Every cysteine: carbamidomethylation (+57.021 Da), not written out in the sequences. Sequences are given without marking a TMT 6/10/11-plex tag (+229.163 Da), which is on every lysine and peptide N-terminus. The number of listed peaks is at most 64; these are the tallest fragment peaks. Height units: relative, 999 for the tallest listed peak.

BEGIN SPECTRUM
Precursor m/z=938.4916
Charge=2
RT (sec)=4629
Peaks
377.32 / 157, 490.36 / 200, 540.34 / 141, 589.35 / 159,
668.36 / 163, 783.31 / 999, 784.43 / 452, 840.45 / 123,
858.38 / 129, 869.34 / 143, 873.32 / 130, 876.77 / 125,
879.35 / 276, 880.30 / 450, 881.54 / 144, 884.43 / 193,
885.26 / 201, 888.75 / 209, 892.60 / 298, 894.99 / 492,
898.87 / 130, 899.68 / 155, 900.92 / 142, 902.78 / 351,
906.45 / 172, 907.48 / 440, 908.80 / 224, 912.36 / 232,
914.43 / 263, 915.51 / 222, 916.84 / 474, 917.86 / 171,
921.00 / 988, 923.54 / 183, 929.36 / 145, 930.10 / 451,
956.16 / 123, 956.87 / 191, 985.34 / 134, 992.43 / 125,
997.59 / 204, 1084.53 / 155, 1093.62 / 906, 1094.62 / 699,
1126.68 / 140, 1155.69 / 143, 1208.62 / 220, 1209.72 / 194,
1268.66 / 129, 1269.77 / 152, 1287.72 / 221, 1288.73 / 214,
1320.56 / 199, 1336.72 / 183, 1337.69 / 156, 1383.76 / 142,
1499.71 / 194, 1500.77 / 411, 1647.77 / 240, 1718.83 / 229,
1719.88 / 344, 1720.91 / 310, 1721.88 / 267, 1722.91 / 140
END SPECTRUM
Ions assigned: 879.35 y8, 992.43 y9 +I, 1093.62 y10 +T, 1208.62 y11 +D, 1336.72 y12 +Q, 1499.71 y13 +Y, 377.32 b1 +F, 540.34 b2 +Y, 668.36 b3 +Q, 783.31 b4 +D, 884.43 b5 +T, 997.59 b6 +I, 1084.53 b7 +S, 1155.69 b8 +A, 1268.66 b9 +L, 929.36 precursor-H2O^2+, 784.43 b4 isotope, 1094.62 y10 isotope, 1209.72 y11 isotope, 1337.69 y12 isotope
ID: FYQDTISALNFTAR, 0.99
Mods: only the fixed ones
Explained intensity: 35%
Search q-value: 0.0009
Protein match: Kinesin-like protein KIF22 (Kif22, Q3V300)
Location: 346-359
Residues whose order the peaks leave open: N10-R14

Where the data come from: Species: Mus musculus. Experimental condition: strain: embryonic stem cells; material: cells; extract: CAPTURE2.0 biotin pull-down (biotinylated dCas9 with MIR-targeting sgRNAs). The proteins had been digested by trypsin. Instrument = Orbitrap Eclipse; fragmentation = CID. MS2 resolution: low (0.5 m/z tolerance).